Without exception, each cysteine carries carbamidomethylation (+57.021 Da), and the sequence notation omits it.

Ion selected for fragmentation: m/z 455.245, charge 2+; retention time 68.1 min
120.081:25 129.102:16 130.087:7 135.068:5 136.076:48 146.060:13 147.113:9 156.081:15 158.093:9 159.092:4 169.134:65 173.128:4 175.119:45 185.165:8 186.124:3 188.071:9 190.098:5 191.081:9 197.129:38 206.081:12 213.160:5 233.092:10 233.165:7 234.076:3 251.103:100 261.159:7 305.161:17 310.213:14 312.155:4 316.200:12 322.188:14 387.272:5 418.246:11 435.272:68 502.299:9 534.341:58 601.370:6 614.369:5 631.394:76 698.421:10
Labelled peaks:
Imm-F	120.081
Imm-Y	136.076
y1-NH3	158.093
internal PV-CO	169.134
y1	175.119
internal VL-CO	185.165
internal PV	197.129
internal VL	213.160
internal LF-CO	233.165
a2	251.103
internal LF	261.159
y2-NH3	305.161
internal PVL	310.213
y5++	316.200
y2	322.188
y3-NH3	418.246
y3	435.272
y4	534.341
y5-NH3	614.369
y5	631.394
Proposed sequence: DYPVLFR
Estimated confidence: secure, 99%
Chemical formula: C44H64N10O11
Theoretical neutral mass: 908.4756 Da
Share of listed intensity explained: 80%
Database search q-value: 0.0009
Protein: Uncharacterized protein (TDE_0537, Q73QA6)
Neutral mass: 908.475 Da

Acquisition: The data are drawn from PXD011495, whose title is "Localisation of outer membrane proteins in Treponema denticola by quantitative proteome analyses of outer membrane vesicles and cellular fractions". This sample is of Treponema denticola ATCC 35405 origin. Label-free proteomics of Treponema denticola outer membrane vesicles and cellular fractions to localise outer membrane proteins and lipoproteins. Whole cell samples are compared with other fractions across replicates. Conditions of this sample: strain: ATCC 35405. enzyme=trypsin. The fragmentation method was HCD, and the measurements were made on Q Exactive.